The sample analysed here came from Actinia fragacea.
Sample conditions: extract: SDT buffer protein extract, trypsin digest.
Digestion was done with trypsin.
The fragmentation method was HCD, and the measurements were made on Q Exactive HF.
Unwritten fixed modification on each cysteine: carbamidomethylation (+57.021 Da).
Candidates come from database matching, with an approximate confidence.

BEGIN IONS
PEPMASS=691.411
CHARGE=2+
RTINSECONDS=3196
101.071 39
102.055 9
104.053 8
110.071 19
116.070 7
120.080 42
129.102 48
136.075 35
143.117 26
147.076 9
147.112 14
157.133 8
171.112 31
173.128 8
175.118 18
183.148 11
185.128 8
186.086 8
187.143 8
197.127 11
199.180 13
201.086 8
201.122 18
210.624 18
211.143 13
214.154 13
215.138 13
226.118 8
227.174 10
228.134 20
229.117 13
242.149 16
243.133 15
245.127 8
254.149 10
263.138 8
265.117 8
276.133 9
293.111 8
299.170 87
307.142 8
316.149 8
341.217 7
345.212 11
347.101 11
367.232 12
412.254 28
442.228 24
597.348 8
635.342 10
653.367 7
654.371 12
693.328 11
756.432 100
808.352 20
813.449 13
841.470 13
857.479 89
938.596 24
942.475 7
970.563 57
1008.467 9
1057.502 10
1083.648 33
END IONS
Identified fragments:
ion	m/z
y(1)	175.12
y(7)	756.43
y(8)	857.48
y(9)	970.56
y(10)	1083.65
b(2)	171.11
b(3)	299.17
b(4)	412.25
y(11)-H2O++	597.35
a(2)	143.12
internal-VQL	341.22
imm Q	101.07
Candidate sequences:
1. AVQLLTPSNVLAR (confidence 99%)
Monoisotopic mass: 1380.8089 Da
Matched intensity: 43%
Backbone bonds with an ion: 6 of 12
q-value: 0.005
Protein: RuvB-like helicase (LOC116289581, A0A6P8HIC3)
Termini: one end was not made by the enzyme